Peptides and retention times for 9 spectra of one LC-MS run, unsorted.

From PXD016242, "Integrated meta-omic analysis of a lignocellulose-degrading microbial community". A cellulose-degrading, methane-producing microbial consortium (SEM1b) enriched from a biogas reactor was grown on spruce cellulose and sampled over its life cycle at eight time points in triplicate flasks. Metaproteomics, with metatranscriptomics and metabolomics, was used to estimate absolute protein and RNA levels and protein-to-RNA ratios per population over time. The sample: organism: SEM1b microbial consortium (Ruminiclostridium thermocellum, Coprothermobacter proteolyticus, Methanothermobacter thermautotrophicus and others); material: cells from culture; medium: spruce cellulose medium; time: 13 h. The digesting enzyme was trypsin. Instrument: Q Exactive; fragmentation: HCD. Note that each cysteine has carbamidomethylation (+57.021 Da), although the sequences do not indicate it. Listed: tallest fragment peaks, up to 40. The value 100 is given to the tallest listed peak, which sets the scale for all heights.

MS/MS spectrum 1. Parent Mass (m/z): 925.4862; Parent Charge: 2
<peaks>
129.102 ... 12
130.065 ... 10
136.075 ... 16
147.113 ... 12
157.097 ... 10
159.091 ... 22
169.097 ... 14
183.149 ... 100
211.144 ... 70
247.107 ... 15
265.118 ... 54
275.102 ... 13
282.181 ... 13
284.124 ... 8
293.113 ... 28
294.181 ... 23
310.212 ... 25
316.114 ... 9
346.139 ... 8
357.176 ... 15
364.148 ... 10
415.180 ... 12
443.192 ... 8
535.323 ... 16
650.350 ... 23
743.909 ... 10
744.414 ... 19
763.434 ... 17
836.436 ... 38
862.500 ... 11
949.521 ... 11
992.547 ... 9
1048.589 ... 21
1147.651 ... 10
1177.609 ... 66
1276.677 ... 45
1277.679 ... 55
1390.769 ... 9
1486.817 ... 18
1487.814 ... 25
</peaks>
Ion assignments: y1 147.113 | y2 294.181 | y4 535.323 | y5 650.350 | y6 763.434 | y7 862.500 | y10 1177.609 | y11 1276.677 | y13 1486.817 | y13²⁺ 743.909 | b2 293.113 | b3 364.148 | y1-H2O 129.102 | b2-H2O 275.102 | b3-H2O 346.139 | b4-H2O 443.192 | a2 265.118 | internal VG 157.097 | internal AP 169.097 | internal PI-CO 183.149 | internal PI 211.144 | internal API 282.181 | internal PIV 310.212 | internal GEE 316.114 | internal IDQ 357.176 | internal VGEE 415.180 | immonium Y 136.075 | y11+i 1277.679 | y13+i 1487.814
Leading candidate: EYAPIVGEEVIDQLFK, 99%
RT (min): 59.4

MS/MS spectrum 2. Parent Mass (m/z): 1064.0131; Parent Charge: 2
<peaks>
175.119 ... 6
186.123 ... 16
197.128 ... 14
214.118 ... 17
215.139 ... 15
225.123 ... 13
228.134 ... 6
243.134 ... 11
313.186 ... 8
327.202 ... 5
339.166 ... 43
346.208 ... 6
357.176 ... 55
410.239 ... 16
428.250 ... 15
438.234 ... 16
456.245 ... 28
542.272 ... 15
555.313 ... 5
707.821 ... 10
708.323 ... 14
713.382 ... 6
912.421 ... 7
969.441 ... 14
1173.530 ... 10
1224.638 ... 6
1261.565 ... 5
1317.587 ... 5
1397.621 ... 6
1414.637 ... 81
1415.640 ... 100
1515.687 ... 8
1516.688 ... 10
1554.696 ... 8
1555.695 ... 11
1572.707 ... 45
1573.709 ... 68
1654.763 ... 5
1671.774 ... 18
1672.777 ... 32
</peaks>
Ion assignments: y1 175.119 | y4 542.272 | y8 912.421 | y9 969.441 | y11 1173.530 | y13 1317.587 | y14 1414.637 | y14²⁺ 707.821 | y15 1515.687 | y16 1572.707 | y17 1671.774 | b2 243.134 | b3 357.176 | b4 456.245 | b5 555.313 | b7 713.382 | y14-NH3 1397.621 | y16-H2O 1554.696 | b2-H2O 225.123 | b3-H2O 339.166 | b4-H2O 438.234 | a2 215.139 | a4 428.250 | internal NV-CO 186.123 | internal NV 214.118 | internal IN 228.134 | internal NVV 313.186 | internal INV 327.202 | y14²⁺+i 708.323 | y14+i 1415.640 | y15+i 1516.688 | y16-H2O+i 1555.695 | y16+i 1573.709 | y17+i 1672.777
Leading candidate: EINVVGTPGSGFGPSGEGYFR, 99%
RT (min): 35.0

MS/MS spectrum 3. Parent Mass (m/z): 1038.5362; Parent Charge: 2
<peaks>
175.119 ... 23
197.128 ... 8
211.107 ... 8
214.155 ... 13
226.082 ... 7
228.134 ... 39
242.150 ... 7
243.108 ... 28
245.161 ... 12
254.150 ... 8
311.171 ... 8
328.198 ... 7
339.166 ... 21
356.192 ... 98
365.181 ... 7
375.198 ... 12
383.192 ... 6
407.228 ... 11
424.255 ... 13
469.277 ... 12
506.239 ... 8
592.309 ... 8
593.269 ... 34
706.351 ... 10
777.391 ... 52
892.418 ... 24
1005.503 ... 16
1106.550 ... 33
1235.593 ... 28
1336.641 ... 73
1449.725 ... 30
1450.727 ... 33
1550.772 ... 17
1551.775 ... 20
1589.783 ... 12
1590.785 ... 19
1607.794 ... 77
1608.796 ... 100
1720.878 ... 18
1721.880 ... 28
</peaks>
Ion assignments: y1 175.119 | y3 375.198 | y4 506.239 | y5 593.269 | y6 706.351 | y7 777.391 | y8 892.418 | y9 1005.503 | y10 1106.550 | y11 1235.593 | y12 1336.641 | y13 1449.725 | y14 1550.772 | y15 1607.794 | y16 1720.878 | b2 228.134 | b3 356.192 | b4 469.277 | y15-H2O 1589.783 | b2-NH3 211.107 | b3-NH3 339.166 | a3 328.198 | internal QI-CO 214.155 | internal QI 242.150 | internal NQ 243.108 | y13+i 1450.727 | y14+i 1551.775 | y15-H2O+i 1590.785 | y15+i 1608.796 | y16+i 1721.880
Leading candidate: LNQIGTLTETLDAISMAER, 99%
RT (min): 51.4

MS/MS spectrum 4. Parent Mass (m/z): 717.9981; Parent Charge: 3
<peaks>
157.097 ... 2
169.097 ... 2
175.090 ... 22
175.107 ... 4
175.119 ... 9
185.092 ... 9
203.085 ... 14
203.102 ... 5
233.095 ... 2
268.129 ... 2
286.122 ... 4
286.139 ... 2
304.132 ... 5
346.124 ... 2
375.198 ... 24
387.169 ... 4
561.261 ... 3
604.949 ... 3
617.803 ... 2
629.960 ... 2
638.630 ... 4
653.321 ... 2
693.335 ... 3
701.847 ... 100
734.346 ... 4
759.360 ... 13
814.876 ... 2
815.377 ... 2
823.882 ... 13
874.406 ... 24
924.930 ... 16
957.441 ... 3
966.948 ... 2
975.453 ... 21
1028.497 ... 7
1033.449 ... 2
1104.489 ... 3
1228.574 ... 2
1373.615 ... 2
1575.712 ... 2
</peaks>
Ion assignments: y1 175.119 | y3 375.198 | y6 734.346 | y9²⁺ 561.261 | y10²⁺ 617.803 | y11²⁺ 653.321 | y12²⁺ 701.847 | y13²⁺ 759.360 | y14²⁺ 823.882 | y15²⁺ 874.406 | y17²⁺ 975.453 | b2 203.085 | b3 304.132 | y8-NH3 1033.449 | y9-NH3 1104.489 | y12-NH3²⁺ 693.335 | y14-H2O²⁺ 814.876 | y14-NH3²⁺ 815.377 | y17-NH3²⁺ 966.948 | b3-H2O 286.122 | b4-H2O 387.169 | a2 175.090 | internal PA 169.097 | internal TT-CO 175.107 | internal TT-H2O 185.092 | internal TT 203.102 | internal MT 233.095 | internal TED 346.124
Leading candidate: AMTTTEDPALACRPFDAER, 99%
RT (min): 18.5

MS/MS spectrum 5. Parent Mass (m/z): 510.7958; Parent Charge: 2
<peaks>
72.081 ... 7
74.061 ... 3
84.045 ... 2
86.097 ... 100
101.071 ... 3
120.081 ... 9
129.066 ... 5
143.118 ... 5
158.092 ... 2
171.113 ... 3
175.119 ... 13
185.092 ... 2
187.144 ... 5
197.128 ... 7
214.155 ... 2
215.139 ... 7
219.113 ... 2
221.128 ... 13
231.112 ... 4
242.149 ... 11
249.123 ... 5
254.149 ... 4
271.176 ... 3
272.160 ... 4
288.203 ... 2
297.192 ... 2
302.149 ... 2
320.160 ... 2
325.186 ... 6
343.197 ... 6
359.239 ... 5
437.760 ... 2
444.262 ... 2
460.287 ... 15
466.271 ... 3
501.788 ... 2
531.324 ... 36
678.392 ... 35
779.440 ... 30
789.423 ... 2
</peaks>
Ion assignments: y1 175.119 | y2 288.203 | y3 359.239 | y4 460.287 | y5 531.324 | y6 678.392 | y7 779.440 | b2 129.066 | b3 242.149 | b4 343.197 | y1-NH3 158.092 | y2-NH3 271.176 | y8-H2O²⁺ 437.760 | y9-H2O²⁺ 466.271 | b4-H2O 325.186 | a2 101.071 | a3 214.155 | prec-H2O²⁺ 501.788 | internal GL-CO 143.118 | internal GL 171.113 | internal LT-CO 187.144 | internal LT-H2O 197.128 | internal LT 215.139 | internal FA 219.113 | internal TF-CO 221.128 | internal TF-H2O 231.112 | internal TF 249.123 | internal GLT-H2O 254.149 | internal GLT 272.160 | internal TFA-H2O 302.149 | internal TFA 320.160 | immonium T 74.061 | immonium L/I 86.097 | immonium F 120.081
Leading candidate: AGLTFATALR, 99%
RT (min): 25.0

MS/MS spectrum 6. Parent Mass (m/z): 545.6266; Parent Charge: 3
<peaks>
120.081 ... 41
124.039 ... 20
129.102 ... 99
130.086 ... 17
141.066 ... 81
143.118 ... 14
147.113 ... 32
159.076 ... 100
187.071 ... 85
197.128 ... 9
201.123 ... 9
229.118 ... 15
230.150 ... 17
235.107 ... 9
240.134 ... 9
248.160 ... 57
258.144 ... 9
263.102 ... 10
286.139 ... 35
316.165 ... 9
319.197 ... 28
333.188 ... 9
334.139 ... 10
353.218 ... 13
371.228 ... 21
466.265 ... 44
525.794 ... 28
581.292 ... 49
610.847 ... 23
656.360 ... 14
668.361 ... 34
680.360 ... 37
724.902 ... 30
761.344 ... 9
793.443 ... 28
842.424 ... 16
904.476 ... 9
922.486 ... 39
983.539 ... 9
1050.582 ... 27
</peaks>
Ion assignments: y1 147.113 | y2 248.160 | y3 319.197 | y4 466.265 | y5 581.292 | y6 680.360 | y7 793.443 | y8 922.486 | y9 1050.582 | y9²⁺ 525.794 | y11²⁺ 610.847 | y12²⁺ 668.361 | y13²⁺ 724.902 | b2 187.071 | b8 842.424 | y1-H2O 129.102 | y1-NH3 130.086 | y2-H2O 230.150 | y8-H2O 904.476 | a2 159.076 | internal LD-CO 201.123 | internal LD 229.118 | internal DF-CO 235.107 | internal KE-H2O 240.134 | internal KE 258.144 | internal DF 263.102 | internal LDG 286.139 | internal DFA 334.139 | internal IKE-H2O 353.218 | internal IKE 371.228 | immonium F 120.081
Leading candidate: GELDGIKELVDFATK, 99%
RT (min): 46.5

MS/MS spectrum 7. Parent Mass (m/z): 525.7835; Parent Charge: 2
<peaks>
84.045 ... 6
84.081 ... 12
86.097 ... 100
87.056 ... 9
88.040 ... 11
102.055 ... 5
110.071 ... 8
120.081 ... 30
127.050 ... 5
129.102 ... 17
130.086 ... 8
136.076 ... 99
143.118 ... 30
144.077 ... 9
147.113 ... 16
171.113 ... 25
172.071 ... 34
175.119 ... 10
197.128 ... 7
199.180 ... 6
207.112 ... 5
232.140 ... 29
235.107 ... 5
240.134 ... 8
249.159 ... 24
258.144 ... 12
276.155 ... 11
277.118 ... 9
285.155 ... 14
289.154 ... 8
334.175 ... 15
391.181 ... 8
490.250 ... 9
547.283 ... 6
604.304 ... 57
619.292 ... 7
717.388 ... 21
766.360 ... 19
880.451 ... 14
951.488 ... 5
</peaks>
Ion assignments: y1 175.119 | y2 232.140 | y5 547.283 | y6 604.304 | y7 717.388 | y8 880.451 | y9 951.488 | b2 171.113 | b3 334.175 | a2 143.118 | internal AY-CO 207.112 | internal AY 235.107 | internal IGS-H2O 240.134 | internal IGS 258.144 | immonium L/I 86.097 | immonium D 88.040 | immonium Y 136.076
Leading candidate: VAYIGSLDGR, 99%
Probably co-isolated: NGIFEVDEK [z=2] - y1 147.113 | b2 172.071 | y2 276.155 | b3 285.155 | y3 391.181 | y4 490.250 | y5 619.292 | y6 766.360
RT (min): 18.7

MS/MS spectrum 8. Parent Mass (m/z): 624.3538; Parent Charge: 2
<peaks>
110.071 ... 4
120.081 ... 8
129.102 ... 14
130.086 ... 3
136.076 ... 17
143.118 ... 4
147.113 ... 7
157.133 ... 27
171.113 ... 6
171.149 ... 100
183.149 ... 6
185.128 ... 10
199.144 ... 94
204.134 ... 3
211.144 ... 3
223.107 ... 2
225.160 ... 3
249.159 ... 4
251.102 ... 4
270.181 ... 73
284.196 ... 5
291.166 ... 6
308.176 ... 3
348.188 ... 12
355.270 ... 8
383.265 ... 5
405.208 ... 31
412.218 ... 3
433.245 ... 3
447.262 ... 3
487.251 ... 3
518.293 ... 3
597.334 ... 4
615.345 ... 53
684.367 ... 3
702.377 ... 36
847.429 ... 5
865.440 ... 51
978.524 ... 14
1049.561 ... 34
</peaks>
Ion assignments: y1 147.113 | y2 204.134 | y3 291.166 | y4 348.188 | y5 405.208 | y6 518.293 | y7 615.345 | y7²⁺ 308.176 | y8 702.377 | y9 865.440 | y10 978.524 | y11 1049.561 | b2 199.144 | b3 270.181 | b4 383.265 | y1-H2O 129.102 | y1-NH3 130.086 | y7-H2O 597.334 | y8-H2O 684.367 | y9-H2O 847.429 | a2 171.149 | a4 355.270 | internal VA-CO 143.118 | internal AI-CO 157.133 | internal VA 171.113 | internal PI-CO 183.149 | internal AI 185.128 | internal PI 211.144 | internal YS-CO 223.107 | internal YS 251.102 | internal VAI 284.196 | internal PIGGS 412.218 | internal VAIY 447.262 | immonium Y 136.076
Leading candidate: VVAIYSPIGGSGK, 99%
RT (min): 21.4

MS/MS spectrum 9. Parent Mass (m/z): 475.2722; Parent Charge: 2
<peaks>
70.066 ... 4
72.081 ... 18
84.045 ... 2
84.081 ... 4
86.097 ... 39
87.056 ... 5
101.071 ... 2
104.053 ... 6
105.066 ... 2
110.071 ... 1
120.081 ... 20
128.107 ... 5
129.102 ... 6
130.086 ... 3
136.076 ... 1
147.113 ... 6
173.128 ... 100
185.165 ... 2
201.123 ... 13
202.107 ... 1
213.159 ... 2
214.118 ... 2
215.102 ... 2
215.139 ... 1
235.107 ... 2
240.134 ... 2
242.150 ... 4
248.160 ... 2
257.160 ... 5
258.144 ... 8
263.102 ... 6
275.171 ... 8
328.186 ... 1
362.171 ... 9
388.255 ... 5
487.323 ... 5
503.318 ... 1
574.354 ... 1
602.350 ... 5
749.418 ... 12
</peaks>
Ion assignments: y1 147.113 | y2 275.171 | y3 388.255 | y4 487.323 | y5 602.350 | y6 749.418 | b2 201.123 | y1-H2O 129.102 | y1-NH3 130.086 | y2-H2O 257.160 | y2-NH3 258.144 | a2 173.128 | internal VL-CO 185.165 | internal VL 213.159 | internal DV 215.102 | internal FD-CO 235.107 | internal LQ 242.150 | internal FD 263.102 | internal DVL 328.186 | internal FDV 362.171 | immonium V 72.081 | immonium Q-NH3 84.045 | immonium K-NH3 84.081 | immonium L/I 86.097 | immonium Q 101.071 | immonium F 120.081
Leading candidate: SIFDVLQK, 99%
RT (min): 33.7